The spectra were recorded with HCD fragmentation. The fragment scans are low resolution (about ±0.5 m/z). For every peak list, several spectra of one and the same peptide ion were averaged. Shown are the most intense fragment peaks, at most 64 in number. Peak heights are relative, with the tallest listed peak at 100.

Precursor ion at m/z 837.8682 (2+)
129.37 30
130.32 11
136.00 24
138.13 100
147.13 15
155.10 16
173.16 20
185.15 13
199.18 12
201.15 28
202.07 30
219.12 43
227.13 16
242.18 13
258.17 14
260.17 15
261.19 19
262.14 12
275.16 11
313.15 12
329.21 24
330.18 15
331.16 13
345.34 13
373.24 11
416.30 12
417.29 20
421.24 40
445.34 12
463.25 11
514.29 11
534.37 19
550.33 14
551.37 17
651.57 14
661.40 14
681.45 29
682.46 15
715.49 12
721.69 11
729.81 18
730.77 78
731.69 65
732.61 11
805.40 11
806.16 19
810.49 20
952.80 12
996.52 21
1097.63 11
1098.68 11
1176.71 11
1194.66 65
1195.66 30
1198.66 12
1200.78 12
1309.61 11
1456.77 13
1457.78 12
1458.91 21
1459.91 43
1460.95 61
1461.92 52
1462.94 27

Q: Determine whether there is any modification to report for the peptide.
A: Yes. On the peptide: oxidation on M2 and carbamidomethylation on C11.

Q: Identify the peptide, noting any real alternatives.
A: AM(+15.99)FDPTWEFIC(+57.02)GGK, confident, 99%

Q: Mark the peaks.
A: {"y10": 1194.66, "b2": 219.12, "y4": 421.24, "y10 isotope": 1195.66, "y6": 681.45, "b2-18": 201.15, "y8": 996.52, "y7": 810.49, "y3": 261.19, "y5": 534.37, "y1": 147.13, "y6 isotope": 682.46, "a5": 550.33, "b6-18": 661.40, "y12": 1456.77, "y12 isotope": 1457.78, "y9": 1097.63, "y11": 1309.61, "b4-18": 463.25}

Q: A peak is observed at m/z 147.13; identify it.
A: That peak, m/z 147.13, is y1: the last residue (K), charge 1+.